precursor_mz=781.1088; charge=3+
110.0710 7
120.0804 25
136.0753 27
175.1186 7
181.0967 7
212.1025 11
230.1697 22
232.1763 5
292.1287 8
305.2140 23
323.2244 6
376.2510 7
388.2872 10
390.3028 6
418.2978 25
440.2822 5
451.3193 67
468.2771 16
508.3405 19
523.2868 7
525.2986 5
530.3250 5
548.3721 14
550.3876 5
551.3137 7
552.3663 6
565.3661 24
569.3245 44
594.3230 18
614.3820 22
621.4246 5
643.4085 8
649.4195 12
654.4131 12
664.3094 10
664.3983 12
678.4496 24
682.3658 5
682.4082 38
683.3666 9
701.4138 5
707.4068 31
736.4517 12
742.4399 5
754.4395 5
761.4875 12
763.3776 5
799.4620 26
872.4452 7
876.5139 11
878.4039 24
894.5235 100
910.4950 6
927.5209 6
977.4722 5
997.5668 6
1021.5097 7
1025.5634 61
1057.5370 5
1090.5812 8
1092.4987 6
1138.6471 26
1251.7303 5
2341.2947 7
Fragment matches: {"y1": 451.3193, "y2": 614.3820, "y3": 742.4399, "y4": 799.4620, "y5": 927.5209, "y6": 1090.5812, "b1": 418.2978, "b2": 565.3661, "b3": 678.4496, "b5": 894.5235, "b6": 1025.5634, "b7": 1138.6471, "b8": 1251.7303, "y5-NH3": 910.4950, "b4-H2O": 761.4875, "b5-H2O": 876.5139, "a1": 390.3028, "a6": 997.5668, "precursor": 2341.2947, "internal YQ": 292.1287, "Imm-F": 120.0804, "Imm-Y": 136.0753, "whole tag": 305.2140}
First choice: (+304.21)-IFLTDMIIYQGQYK(+304.21)
Confidence in the match: 0.99
Modifications: a TMTpro tag on the N-terminus and a TMTpro tag on K14
Formula: C98[13C]14H175N19[15N]4O28S
Mass error: -0.1 ppm
Backbone bonds with an ion: 12 of 13
Precursor neutral mass: 2340.305 Da
Order not fixed by the main ion series: T4-D5
Further peaks fit a co-eluting peptide: (+304.21)-AM(+15.99)ALPSSGEGLAFFTFPNIDSPTK(+304.21) (4+), giving b2 523.2868, y2 552.3663, b3 594.3230, y3 649.4195, b4 707.4068, y4 736.4517

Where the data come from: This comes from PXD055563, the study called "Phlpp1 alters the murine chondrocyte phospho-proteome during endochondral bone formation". Source species: Mus musculus. Sample details: material: chondrocytes; extract: total protein (unenriched); fraction: 01. Protease for the digest: trypsin. MS/MS acquired on Orbitrap Fusion Lumos.